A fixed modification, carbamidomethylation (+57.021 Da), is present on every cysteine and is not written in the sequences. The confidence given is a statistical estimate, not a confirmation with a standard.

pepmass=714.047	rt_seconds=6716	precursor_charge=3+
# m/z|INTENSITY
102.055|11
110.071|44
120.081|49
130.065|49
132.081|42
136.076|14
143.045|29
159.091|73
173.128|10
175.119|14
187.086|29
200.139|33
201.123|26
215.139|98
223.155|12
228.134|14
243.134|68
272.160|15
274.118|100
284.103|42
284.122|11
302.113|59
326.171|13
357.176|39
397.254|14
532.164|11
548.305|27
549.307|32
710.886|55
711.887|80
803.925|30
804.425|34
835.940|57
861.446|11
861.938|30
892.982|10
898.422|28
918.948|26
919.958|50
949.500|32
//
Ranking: {"LENISLALQFLENEEHIK": "90%"}
Modifications: none; Theoretical neutral mass: 2139.1212 Da; Explained intensity: 32%; Backbone bonds with an ion: 5 of 17
Assignments: immonium E (102.055) | immonium H (110.071) | immonium F (120.081) | a2 (215.139) | b2 (243.134) | internal-SLA (272.160) | b3 (357.176) | y3 (397.254) | y14²⁺ (835.940) | y7 (898.422) | y16²⁺ (949.500)

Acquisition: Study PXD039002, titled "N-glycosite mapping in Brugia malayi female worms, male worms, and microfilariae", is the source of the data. The sample was obtained from Brugia malayi. Conditions of this sample: material: whole worms; time: adult female; treatment: PNGase F deglycosylation in 18O water; extract: total tryptic peptides (no enrichment). Cleavage enzyme: trypsin. Instrument used: Q Exactive. Fragmentation used: HCD.